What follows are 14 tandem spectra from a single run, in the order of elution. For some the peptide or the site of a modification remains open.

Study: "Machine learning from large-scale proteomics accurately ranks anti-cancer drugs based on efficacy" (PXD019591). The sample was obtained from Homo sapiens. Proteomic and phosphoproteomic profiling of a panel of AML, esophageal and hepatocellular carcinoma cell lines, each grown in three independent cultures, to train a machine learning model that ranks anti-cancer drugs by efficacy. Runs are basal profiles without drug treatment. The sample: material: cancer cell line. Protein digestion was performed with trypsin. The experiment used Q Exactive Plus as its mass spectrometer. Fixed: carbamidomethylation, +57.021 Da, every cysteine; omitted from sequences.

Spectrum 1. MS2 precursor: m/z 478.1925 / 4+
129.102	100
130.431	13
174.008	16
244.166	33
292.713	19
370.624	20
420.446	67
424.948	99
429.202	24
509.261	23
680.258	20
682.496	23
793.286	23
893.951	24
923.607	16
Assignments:
- y2 +PK, 244.166
- y9^2, 509.261
- y1-18, 129.102
Likeliest peptide: KADS[Phospho]DS[Phospho]EDKGEESKPK
ID confidence: 30%
Also possible: KADSDS[Phospho]EDKGEES[Phospho]KPK (confidence 15%); KADS[Phospho]DSEDKGEES[Phospho]KPK (confidence 15%)

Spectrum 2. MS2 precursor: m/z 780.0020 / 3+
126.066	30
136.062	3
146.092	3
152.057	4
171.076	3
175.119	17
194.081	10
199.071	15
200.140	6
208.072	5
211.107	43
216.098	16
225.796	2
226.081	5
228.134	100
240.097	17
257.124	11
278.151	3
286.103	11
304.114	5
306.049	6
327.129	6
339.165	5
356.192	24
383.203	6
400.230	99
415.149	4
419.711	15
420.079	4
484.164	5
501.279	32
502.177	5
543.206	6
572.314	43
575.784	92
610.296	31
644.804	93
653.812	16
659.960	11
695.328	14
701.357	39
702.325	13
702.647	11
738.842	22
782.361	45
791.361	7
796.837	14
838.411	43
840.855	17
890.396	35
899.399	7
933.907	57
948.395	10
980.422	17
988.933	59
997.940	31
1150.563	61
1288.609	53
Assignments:
- y1 +R, 175.119
- y4 +PGA, 400.230
- y5 +T, 501.279
- y6 +A, 572.314
- y7 +E, 701.357
- y8 +H, 838.411
- y8^2, 419.711
- y11 +PSQ, 1150.563
- y11^2, 575.784
- y15^2, 796.837
- y18^2 +SES, 948.395
- b2 +VQ, 228.134
- b3 +Q, 356.192
- y4-17, 383.203
- y6-17^2, 278.151
- y12-98^2, 610.296
- y13-98^2, 653.812
- y16-98^2, 791.361
- y18-98^2, 899.399
- b2-17, 211.107
- b3-17, 339.165
- b20-98^2, 997.940
- a2, 200.140
- internal-QS, 216.098
- internal-QQ, 257.124
- internal-SSE-18, 286.103
- internal-SSE, 304.114
Likeliest peptide: VQQSSESSTSS[Phospho]PSQHEATPGAR
ID confidence: 98%

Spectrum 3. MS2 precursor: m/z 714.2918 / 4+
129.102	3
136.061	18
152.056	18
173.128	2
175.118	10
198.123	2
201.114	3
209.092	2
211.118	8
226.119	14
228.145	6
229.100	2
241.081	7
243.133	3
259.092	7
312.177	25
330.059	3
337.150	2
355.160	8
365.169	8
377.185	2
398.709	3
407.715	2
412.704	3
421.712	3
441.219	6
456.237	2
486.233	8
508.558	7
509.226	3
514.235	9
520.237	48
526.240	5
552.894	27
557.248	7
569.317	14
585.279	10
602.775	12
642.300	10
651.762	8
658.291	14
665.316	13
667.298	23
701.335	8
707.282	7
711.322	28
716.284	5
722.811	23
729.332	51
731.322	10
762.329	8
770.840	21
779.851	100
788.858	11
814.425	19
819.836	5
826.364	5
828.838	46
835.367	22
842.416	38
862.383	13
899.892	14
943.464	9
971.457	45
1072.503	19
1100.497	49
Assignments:
- y1 +R, 175.118
- y2 +H, 312.177
- y3 +E, 441.219
- y4 +K, 569.317
- b2 +AR, 228.145
- b4 +PM, 456.237
- b5 +E, 585.279
- b6 +G, 642.300
- b7 +S, 729.332
- b7^2, 365.169
- b8 +L, 842.416
- b8^2, 421.712
- b9 +E, 971.457
- b9^2, 486.233
- b10 +E, 1100.497
- y6-98^2, 377.185
- y11-98^2, 651.762
- y12-98^2, 716.284
- y14-98^2, 828.838
- b2-17, 211.118
- b7-18, 711.322
- b8-18^2, 412.704
- a7, 701.335
- a8, 814.425
- a9, 943.464
- a10, 1072.503
- internal-PQ-28, 198.123
- internal-PQ, 226.119
- internal-PM, 229.100
- internal-EE-18, 241.081
- internal-LE, 243.133
- internal-EE, 259.092
- internal-EPQ-18, 337.150
- internal-EPQ, 355.160
Likeliest peptide: ARPMEGSLEEPQETS[Phospho]HSGS[Phospho]DKEHR
ID confidence: 40%
Also possible: ARPMEGSLEEPQETSHS[Phospho]GS[Phospho]DKEHR (confidence 20%); ARPMEGSLEEPQET[Phospho]SHSGS[Phospho]DKEHR (confidence 15%); ARPMEGSLEEPQETS[Phospho]HS[Phospho]GSDKEHR (confidence 10%)
Organism: Homo sapiens

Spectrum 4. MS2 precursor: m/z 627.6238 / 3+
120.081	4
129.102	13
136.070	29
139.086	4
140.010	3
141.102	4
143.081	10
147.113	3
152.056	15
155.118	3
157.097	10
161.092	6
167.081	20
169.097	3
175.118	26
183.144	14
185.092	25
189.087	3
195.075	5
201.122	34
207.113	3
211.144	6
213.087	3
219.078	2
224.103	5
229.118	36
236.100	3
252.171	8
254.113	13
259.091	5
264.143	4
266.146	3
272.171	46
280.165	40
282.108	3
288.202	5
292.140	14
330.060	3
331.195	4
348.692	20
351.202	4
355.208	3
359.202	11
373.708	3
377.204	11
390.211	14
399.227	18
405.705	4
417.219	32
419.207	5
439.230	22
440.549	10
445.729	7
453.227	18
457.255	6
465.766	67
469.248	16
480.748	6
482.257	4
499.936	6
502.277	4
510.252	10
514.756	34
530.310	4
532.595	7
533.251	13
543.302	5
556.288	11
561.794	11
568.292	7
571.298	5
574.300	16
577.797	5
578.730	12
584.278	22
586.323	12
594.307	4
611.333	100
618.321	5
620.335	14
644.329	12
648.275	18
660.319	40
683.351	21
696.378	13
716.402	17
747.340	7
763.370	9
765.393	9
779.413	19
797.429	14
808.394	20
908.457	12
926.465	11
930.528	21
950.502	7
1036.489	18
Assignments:
- y1 +R, 175.118
- y2 +P, 272.171
- y6, 763.370
- y9^2 +PPA, 514.756
- y12^2 +PGH, 660.319
- y14^2 +PL, 765.393
- b2 +SP, 185.092
- y9-98, 930.528
- y9-98^2, 465.766
- y12-98^2, 611.333
- y14-98^2, 716.402
- b2-18, 167.081
- b3-98, 254.113
- b7-98, 618.321
- a2, 157.097
- internal-PGH, 292.140
- internal-PLPGH, 502.277
Likeliest peptide: SPS[Phospho]PLPGHPPAPARS[Phospho]PR
ID confidence: 60%
Also possible: S[Phospho]PSPLPGHPPAPARS[Phospho]PR (confidence 35%)
Organism: Homo sapiens

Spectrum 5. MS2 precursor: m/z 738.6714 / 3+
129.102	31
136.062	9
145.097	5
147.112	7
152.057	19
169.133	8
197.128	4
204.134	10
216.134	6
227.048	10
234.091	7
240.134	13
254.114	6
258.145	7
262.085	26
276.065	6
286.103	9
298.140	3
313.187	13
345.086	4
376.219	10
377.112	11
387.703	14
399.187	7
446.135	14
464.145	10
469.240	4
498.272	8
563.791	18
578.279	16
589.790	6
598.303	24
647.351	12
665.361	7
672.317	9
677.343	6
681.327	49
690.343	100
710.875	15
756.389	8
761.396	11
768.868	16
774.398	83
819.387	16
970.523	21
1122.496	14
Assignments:
- y1 +K, 147.112
- y3 +TQ, 376.219
- y5 +SD, 578.279
- y6 +V, 677.343
- y7 +P, 774.398
- y7^2, 387.703
- y9 +PV, 970.523
- y14^2, 768.868
- y15^2 +T, 819.387
- b2 +TC, 262.085
- b3 +D, 377.112
- b4 +S, 464.145
- y1-18, 129.102
- y2-17, 258.145
- y7-18, 756.389
- y11-98^2, 563.791
- b4-18, 446.135
- a2, 234.091
- internal-PV-28, 169.133
- internal-PV, 197.128
- internal-SK, 216.134
- internal-CD, 276.065
- internal-PSK, 313.187
- internal-PVSD, 399.187
Likeliest peptide: TCDSITPSKSS[Phospho]PVPVSDTQK
ID confidence: 80%
Also possible: TCDSITPSKS[Phospho]SPVPVSDTQK (confidence 10%)
Organism: Homo sapiens

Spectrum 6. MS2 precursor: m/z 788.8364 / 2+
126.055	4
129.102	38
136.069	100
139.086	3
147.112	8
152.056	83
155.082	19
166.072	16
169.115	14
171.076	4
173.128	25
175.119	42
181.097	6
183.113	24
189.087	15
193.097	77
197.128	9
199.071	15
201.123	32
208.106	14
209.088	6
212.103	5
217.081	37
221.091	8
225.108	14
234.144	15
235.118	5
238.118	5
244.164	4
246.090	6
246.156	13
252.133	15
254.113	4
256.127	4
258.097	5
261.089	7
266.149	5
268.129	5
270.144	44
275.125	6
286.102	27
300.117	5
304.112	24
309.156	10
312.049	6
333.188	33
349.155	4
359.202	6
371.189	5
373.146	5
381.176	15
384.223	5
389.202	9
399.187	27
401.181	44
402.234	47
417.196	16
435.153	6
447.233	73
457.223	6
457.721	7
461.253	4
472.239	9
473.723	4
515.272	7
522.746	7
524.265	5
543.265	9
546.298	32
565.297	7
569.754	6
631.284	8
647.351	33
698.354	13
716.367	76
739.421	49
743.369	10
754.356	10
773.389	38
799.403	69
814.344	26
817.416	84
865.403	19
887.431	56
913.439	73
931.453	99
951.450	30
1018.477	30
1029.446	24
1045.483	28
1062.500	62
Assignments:
- y1 +R, 175.119
- y2 +A, 246.156
- y3 +S, 333.188
- y4 +N, 447.233
- y5 +V, 546.298
- y6 +T, 647.351
- y7 +S[Phospho], 814.344
- y9 +NT, 1029.446
- b2 +LS, 201.123
- b4 +SE, 417.196
- y7-98, 716.367
- y8-98, 817.416
- y9-98, 931.453
- y10-98, 1062.500
- b2-18, 183.113
- b3-18, 270.144
- b4-18, 399.187
- a2, 173.128
- a4, 389.202
- internal-SSE-18, 286.102
- internal-SSE, 304.112
- internal-SSEM, 435.153
Likeliest peptide: LSSEMNTS[Phospho]TVNSAR
ID confidence: 98%
Organism: Homo sapiens

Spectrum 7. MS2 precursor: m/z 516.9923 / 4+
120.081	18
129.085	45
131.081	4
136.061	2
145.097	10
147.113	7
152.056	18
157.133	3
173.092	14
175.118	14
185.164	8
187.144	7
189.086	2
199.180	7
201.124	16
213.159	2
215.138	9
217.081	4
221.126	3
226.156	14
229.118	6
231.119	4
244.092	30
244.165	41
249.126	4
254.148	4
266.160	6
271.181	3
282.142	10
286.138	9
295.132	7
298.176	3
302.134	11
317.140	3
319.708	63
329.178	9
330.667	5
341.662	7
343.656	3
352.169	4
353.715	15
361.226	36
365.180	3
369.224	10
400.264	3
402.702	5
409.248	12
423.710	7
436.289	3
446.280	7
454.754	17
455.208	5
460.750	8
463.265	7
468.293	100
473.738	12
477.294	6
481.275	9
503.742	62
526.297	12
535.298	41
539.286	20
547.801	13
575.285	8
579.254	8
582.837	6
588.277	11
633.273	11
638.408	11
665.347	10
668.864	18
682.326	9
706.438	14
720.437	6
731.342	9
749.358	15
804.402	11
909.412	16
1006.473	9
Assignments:
- y1 +K, 147.113
- y2 +P, 244.165
- y7, 909.412
- y7^2, 455.208
- y8 +P, 1006.473
- y8^2, 503.742
- b2 +KH, 266.160
- b6, 682.326
- b6^2, 341.662
- y2-18, 226.156
- y8-98^2, 454.754
- imm(F), 120.081
Likeliest peptide: KHSEEAEFTPPLKCS[Phospho]PK
ID confidence: 90%
Organism: Homo sapiens

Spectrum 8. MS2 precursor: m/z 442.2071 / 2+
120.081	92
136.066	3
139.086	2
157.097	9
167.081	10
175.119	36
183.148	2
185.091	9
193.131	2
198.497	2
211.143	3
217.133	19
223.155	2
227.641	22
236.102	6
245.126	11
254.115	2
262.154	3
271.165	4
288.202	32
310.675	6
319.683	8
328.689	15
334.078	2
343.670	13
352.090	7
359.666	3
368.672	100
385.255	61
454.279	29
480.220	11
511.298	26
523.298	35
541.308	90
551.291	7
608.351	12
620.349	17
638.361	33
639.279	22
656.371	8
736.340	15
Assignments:
- y1 +R, 175.119
- y2 +L, 288.202
- y3 +P, 385.255
- y5 +SS[Phospho], 639.279
- y6 +P, 736.340
- y6^2, 368.672
- b2 +FP, 245.126
- y4-98, 454.279
- y4-98^2, 227.641
- y5-98, 541.308
- y6-98, 638.361
- y6-98^2, 319.683
- y6-18^2, 359.666
- a2, 217.133
- internal-PS-28, 157.097
- internal-PS-18, 167.081
- internal-PL-28, 183.148
- internal-PS, 185.091
- internal-PL, 211.143
- internal-PSS[Phospho]-18, 334.078
- internal-PSS[Phospho], 352.090
- imm(F), 120.081
Likeliest peptide: FPSS[Phospho]PLR
ID confidence: 98%
Organism: Homo sapiens

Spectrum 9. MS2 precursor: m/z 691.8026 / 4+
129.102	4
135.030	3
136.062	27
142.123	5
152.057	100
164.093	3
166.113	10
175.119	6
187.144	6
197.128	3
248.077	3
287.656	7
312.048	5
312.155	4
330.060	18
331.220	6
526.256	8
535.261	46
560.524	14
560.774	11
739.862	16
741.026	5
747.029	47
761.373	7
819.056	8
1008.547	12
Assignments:
- y1 +R, 175.119
- y2 +R, 331.220
- y2^2, 166.113
- y4^2 +QD, 287.656
- y8^2, 535.261
- y8-18^2, 526.256
- b2-98, 197.128
- b3-98, 312.155
Likeliest peptide: LT[Phospho]DPHRAPSDTGSLS[Phospho]PPWDQDRR
ID confidence: 40%
Also possible: LTDPHRAPS[Phospho]DTGSLS[Phospho]PPWDQDRR (confidence 15%); LTDPHRAPSDTGS[Phospho]LS[Phospho]PPWDQDRR (confidence 10%); LT[Phospho]DPHRAPSDTGS[Phospho]LSPPWDQDRR (confidence 5%)

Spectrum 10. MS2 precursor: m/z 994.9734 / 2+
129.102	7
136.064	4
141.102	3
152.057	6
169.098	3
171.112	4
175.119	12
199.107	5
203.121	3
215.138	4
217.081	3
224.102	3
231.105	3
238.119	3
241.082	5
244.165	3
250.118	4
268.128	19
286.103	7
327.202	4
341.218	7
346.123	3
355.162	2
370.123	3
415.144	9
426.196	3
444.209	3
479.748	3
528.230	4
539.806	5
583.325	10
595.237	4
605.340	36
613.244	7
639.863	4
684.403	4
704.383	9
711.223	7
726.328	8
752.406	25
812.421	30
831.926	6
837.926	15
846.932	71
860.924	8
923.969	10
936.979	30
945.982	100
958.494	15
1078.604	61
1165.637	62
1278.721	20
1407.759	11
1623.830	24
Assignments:
- y1 +R, 175.119
- y5, 605.340
- y6 +F, 752.406
- y9 +PTK, 1078.604
- y9^2, 539.806
- y10 +S, 1165.637
- y10^2, 583.325
- y11 +I, 1278.721
- y11^2, 639.863
- y12 +E, 1407.759
- y12^2, 704.383
- y14 +SE, 1623.830
- y14^2, 812.421
- b2 +TP, 199.107
- b6, 711.223
- y15-98^2, 846.932
- b3-98, 268.128
- b4-98, 355.162
- b6-98, 613.244
- b7-98, 726.328
- a2, 171.112
- precursor-98^2, 945.982
- internal-SE, 217.081
- internal-PTK, 327.202
- internal-SEE, 346.123
Likeliest peptide: TPS[Phospho]SEEISPTKFPGLYR
ID confidence: 98%
Organism: Homo sapiens

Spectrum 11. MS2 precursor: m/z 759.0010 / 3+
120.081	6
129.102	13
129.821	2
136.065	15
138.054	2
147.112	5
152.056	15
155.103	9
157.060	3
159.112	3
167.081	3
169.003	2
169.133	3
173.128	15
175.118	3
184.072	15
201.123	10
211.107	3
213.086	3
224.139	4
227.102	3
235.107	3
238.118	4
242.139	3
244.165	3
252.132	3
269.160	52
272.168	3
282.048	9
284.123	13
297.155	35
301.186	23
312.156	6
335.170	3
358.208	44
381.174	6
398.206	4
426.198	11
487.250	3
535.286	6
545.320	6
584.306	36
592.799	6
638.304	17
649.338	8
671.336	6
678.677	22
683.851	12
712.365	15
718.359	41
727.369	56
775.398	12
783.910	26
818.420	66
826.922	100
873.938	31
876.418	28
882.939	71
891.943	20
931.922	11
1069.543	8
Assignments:
- y1 +K, 147.112
- y3 +PG, 301.186
- y4 +G, 358.208
- y5 +E, 487.250
- y6 +P, 584.306
- y7 +S, 671.336
- y10^2 +REL, 535.286
- y11^2 +D, 592.799
- y12^2 +I, 649.338
- y16^2, 876.418
- b2 +NS[Phospho], 282.048
- y1-18, 129.102
- y13-98^2, 683.851
- y14-98^2, 727.369
- y15-98^2, 783.910
- y17-98^2, 891.943
- y17-18^2, 931.922
- b2-98, 184.072
- b3-98, 297.155
- b4-98, 426.198
- internal-PEG, 284.123
- internal-PEGP, 381.174
Likeliest peptide: NS[Phospho]LESISS[Phospho]IDRELSPEGPGK
ID confidence: 80%
Also possible: NS[Phospho]LESIS[Phospho]SIDRELSPEGPGK (confidence 15%)
Organism: Homo sapiens

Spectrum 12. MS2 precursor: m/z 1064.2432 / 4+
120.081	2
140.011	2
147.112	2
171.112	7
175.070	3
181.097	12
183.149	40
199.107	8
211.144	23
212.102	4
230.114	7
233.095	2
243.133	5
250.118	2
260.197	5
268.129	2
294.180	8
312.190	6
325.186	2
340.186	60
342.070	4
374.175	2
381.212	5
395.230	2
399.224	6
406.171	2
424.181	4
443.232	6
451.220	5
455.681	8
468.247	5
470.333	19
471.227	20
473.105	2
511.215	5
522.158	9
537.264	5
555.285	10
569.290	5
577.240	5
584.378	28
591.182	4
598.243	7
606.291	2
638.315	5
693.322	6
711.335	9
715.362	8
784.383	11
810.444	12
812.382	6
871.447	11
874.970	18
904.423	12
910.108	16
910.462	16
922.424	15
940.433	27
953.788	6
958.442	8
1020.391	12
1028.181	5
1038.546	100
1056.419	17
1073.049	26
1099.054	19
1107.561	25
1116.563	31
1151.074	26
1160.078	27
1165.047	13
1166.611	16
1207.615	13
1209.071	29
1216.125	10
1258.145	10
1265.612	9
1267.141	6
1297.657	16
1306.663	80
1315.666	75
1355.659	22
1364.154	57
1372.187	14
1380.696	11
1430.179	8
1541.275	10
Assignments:
- y1 +K, 147.112
- y2 +L, 260.197
- y4 +PL, 470.333
- y5 +N, 584.378
- y11, 1166.611
- y15^2, 810.444
- y16^2 +E, 874.970
- y19^2 +PTE, 1038.546
- y22^2 +SSS[Phospho], 1209.071
- y23^2 +L, 1265.612
- y25^3 +PT, 910.108
- y26^2 +M, 1430.179
- y26^3, 953.788
- b2 +SS, 175.070
- b3 +S[Phospho], 342.070
- b10, 1056.419
- y20-98^2, 1073.049
- y21-98^2, 1116.563
- y22-98^2, 1160.078
- y24-98^2, 1267.141
- y25-98^2, 1315.666
- y25-18^2, 1355.659
- b5-18, 522.158
- b10-98, 958.442
- internal-GPG, 212.102
- internal-PTL-18, 294.180
- internal-PTL, 312.190
- internal-NPL, 325.186
- internal-PIE, 340.186
- internal-IEM, 374.175
- internal-PTLS, 399.224
- internal-MPTL, 443.232
- internal-QPIE, 468.247
- internal-PIEM, 471.227
Likeliest peptide: SSS[Phospho]PTSSLTQPIEMPTLSSS[Phospho]PTEERPTVGPGQQDNPLLK
ID confidence: 75%
Also possible: S[Phospho]SSPTSSLTQPIEMPTLSSS[Phospho]PTEERPTVGPGQQDNPLLK (confidence 5%)

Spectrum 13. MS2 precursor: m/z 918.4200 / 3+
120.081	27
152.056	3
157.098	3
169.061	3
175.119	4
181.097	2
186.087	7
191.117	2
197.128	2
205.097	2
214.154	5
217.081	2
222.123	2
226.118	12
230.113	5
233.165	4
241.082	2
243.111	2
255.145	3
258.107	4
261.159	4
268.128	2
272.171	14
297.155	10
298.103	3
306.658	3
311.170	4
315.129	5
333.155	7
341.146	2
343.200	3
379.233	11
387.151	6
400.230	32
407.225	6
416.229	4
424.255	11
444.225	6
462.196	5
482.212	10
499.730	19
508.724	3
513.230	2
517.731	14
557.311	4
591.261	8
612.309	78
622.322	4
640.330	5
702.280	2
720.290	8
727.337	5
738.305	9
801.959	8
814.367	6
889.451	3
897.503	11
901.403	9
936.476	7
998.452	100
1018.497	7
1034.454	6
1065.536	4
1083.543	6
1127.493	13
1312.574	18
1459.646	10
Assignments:
- y1 +R, 175.119
- y2 +P, 272.171
- y4 +GA, 400.230
- y6 +PD, 612.309
- y6^2, 306.658
- y7 +D, 727.337
- y8 +S, 814.367
- y9 +S, 901.403
- y10 +P, 998.452
- y10^2, 499.730
- y11 +E, 1127.493
- y13 +GQ, 1312.574
- y14 +F, 1459.646
- b6, 738.305
- b9 +PQA, 1034.454
- y2-17, 255.145
- b3-98, 311.170
- b4-98, 424.255
- b6-98, 640.330
- b6-18, 720.290
- b9-98, 936.476
- b10-98, 1083.543
- a2, 214.154
- internal-GQ, 186.087
- internal-FG, 205.097
- internal-SE, 217.081
- internal-PQ, 226.118
- internal-QE-28, 230.113
- internal-FL-28, 233.165
- internal-QE, 258.107
- internal-FL, 261.159
- internal-PQA, 297.155
- internal-GQE, 315.129
- internal-FGQ, 333.155
- internal-PDGA, 341.146
- internal-PSSD, 387.151
- internal-PQAF, 444.225
- internal-FGQE, 462.196
- internal-PQAFL, 557.311
- imm(F), 120.081
Likeliest peptide: QIS[Phospho]ISEPQAFLFGQEPSSDPDGAPR
ID confidence: 70%
Also possible: QISIS[Phospho]EPQAFLFGQEPSSDPDGAPR (confidence 30%)
Organism: Homo sapiens

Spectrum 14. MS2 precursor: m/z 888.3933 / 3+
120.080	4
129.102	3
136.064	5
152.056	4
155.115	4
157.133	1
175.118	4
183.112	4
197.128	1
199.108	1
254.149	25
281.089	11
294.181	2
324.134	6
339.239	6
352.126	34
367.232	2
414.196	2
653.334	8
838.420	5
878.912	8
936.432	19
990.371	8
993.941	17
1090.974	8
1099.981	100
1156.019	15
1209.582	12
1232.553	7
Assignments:
- y1 +R, 175.118
- y5, 653.334
- y7 +AN, 838.420
- y10 +LEE, 1209.582
- y14^2, 878.912
- y15^2 +D, 936.432
- y16^2 +D, 993.941
- y18^2 +PD, 1099.981
- b2 +S[Phospho]L, 281.089
- b3 +A, 352.126
- y18-18^2, 1090.974
- b2-98, 183.112
- b3-98, 254.149
- b4-98, 367.232
- a3, 324.134
- imm(F), 120.080
Likeliest peptide: S[Phospho]LAIPDDDRFEDLEEANPFSFR
ID confidence: 90%
Organism: Homo sapiens